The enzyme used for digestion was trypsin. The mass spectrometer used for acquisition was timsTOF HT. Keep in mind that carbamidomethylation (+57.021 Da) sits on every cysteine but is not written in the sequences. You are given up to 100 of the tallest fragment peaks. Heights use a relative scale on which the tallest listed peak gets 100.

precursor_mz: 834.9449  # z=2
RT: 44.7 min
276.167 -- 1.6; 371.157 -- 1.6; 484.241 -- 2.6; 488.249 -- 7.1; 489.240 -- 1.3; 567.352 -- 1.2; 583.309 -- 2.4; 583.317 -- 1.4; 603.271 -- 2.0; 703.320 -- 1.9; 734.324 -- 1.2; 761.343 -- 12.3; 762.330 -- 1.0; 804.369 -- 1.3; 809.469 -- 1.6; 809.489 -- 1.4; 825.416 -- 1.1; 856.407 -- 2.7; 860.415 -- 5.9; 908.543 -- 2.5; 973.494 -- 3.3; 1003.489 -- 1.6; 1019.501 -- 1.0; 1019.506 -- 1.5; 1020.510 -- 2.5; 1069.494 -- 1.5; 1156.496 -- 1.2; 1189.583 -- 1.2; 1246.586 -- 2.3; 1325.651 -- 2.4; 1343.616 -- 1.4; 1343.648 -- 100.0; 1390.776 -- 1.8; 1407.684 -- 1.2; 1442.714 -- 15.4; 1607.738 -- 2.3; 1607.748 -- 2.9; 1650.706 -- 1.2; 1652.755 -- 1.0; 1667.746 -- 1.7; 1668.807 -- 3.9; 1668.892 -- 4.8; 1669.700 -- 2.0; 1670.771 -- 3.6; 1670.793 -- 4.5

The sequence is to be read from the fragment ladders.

Neutral mass 1667.875 Da (precursor m/z 834.9449, 2+).

y series from the C-terminal end, starting value H2O + H+ (19.018):
y2 276.167: +257.149 = a gap that may be E + K, or R + T (this step gives no order)
y4 488.249: +212.082 = a gap that may be D + P (this step gives no order)
y5 603.271: +115.022 = D
y7 761.343: +158.072 = a gap that may be A + S, or G + T (this step gives no order)
y8 860.415: +99.072 = V
y9 973.494: +113.079 = L/I
y11 1189.583: +216.089 = a gap that may be D + T, or E + S (this step gives no order)
y12 1246.586: +57.003 = G
y13 1343.648: +97.062 = P
y14 1442.714: +99.066 = V
Last y -> MH+ (whole peptide): 226.17 = a mass that would fit L/I + L/I

Reading the b ions from the N-terminus, with a proton (1.007) as the start:
b? 567.352: +566.345 = an open gap
b? 809.469: +242.117 = a gap that may be E + L/I, or N + Q (this step gives no order)
b? 908.543: +99.074 = V

Given the precursor mass, the b ion at 567.352 and the y ion at 1189.583 break bonds that are 87.05 apart: S
Given the precursor mass, the b ion at 567.352 and the y ion at 973.494 break bonds that are 129.04 apart: E

Putting the steps together: <226.17>VPGSELV<158.072>D<212.082><257.149>. This is not a full sequence. Each L may be isoleucine.

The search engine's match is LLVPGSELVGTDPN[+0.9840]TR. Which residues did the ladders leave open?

LL weighs 226.168, for the gap of 226.17.
GT weighs 158.069, for the gap of 158.072.
PN[+0.9840] weighs 212.080, for the gap of 212.082.
TR weighs 257.149, for the gap of 257.149.
Peptide mass: 1667.873 Da (calculated).

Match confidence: 98%
Fragment assignments: 1343.648 y13; 1442.714 y14; 761.343 y7; 488.249 y4; 860.415 y8; 1668.892 parent; 973.494 y9; 484.241 internal-PGSEL; 908.543 b9; 1325.651 y13-H2O; 583.309 internal-PGSELV; 1246.586 y12; 603.271 y5; 371.157 internal-PGSE; 276.167 y2; 809.469 b8; 567.352 b6; 1189.583 y11